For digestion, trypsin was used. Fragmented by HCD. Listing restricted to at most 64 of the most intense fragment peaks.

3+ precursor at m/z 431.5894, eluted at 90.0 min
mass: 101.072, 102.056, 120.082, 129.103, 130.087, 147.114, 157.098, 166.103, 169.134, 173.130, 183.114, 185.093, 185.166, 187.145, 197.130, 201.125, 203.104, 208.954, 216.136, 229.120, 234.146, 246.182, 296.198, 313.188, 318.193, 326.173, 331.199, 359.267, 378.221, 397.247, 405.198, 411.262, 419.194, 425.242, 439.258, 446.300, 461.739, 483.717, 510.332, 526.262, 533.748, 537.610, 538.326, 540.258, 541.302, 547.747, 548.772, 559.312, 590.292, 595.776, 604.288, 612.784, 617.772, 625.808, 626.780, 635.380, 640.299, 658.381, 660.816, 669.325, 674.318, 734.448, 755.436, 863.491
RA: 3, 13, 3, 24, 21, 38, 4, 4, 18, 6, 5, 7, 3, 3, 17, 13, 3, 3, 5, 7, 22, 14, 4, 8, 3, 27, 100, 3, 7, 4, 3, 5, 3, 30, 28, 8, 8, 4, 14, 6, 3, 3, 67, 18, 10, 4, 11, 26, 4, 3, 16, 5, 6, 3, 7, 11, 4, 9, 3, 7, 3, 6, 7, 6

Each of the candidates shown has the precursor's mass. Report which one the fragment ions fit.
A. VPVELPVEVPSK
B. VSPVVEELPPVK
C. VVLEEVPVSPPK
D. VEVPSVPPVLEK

Option A.

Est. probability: 98%
Fragment assignments:
  331.199 y3
  538.326 b5
  147.114 y1
  425.242 b4
  439.258 int PVEL
  326.173 int PVE
  559.312 y5
  129.103 y1-H2O
  234.146 y2
  130.087 y1-NH3
  169.134 a2
  197.130 b2
  510.332 a5
  102.056 imm. E
  201.125 int VE-CO
  635.380 b6
  541.302 y5-H2O
  658.381 y6
  313.188 y3-H2O
  378.221 y7 2+
  185.093 int PS
  229.120 int VE
  755.436 y7
  734.448 b7
  863.491 b8
  216.136 y2-H2O
  296.198 b3
  166.103 y3 2+
  157.098 y3-H2O 2+
  397.247 a4